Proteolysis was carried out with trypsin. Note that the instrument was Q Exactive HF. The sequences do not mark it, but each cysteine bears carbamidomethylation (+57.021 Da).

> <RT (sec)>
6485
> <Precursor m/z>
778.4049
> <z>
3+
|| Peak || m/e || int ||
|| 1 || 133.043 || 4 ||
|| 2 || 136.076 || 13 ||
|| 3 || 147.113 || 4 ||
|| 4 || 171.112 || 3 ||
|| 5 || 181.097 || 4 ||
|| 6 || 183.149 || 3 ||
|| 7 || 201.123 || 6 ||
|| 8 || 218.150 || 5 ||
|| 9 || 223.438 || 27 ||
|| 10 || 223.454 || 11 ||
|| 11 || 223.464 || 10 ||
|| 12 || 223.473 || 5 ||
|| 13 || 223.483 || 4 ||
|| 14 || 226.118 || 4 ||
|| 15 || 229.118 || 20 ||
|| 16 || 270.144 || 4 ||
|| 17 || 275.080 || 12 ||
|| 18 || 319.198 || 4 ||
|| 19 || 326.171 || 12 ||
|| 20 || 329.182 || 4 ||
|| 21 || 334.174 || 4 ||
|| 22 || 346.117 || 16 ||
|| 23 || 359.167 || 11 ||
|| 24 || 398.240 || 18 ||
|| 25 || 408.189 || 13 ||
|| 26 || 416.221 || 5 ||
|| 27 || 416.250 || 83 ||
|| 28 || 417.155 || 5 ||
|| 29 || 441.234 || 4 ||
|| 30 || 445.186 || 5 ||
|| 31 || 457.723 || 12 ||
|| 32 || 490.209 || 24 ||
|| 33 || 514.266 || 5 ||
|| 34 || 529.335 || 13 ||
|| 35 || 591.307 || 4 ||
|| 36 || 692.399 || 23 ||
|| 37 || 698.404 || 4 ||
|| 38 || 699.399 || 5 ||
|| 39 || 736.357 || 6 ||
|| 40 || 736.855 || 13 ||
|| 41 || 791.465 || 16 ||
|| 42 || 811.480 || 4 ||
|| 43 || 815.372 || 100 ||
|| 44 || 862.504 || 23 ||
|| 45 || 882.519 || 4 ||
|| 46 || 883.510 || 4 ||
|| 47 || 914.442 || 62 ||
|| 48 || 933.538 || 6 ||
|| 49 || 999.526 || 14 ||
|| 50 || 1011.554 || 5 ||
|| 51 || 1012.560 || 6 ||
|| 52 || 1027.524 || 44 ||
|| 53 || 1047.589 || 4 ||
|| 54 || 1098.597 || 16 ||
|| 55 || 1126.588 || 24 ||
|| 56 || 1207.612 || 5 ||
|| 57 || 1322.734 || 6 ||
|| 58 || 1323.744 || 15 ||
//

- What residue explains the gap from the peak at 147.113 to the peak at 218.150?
  The gap equals 71.037 and corresponds to alanine (A), which has a residue mass of 71.037.

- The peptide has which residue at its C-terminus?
  K (lysine).

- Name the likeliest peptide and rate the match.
  RSDMPLDVLVCNAAVYLPTAK (confidence 99%)

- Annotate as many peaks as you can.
  133.043  immonium C(cam)
136.076  immonium Y
147.113  y1
171.112  internal AV
201.123  y2-NH3
218.150  y2
229.118  internal LD
270.144  internal PTA
275.080  internal CN
319.198  y3
326.171  internal PLD
334.174  internal AVY
346.117  internal CNA
359.167  b3
398.240  y4-H2O
408.189  b7 2+
416.250  y4
417.155  internal CNAA
445.186  internal VCNA
457.723  b8 2+
490.209  b4
514.266  b9 2+
529.335  y5
692.399  y6
736.357  b13 2+
791.465  y7
815.372  b7
862.504  y8
914.442  b8
933.538  y9
999.526  a9
1027.524  b9
1047.589  y10
1098.597  a10
1126.588  b10
1207.612  y11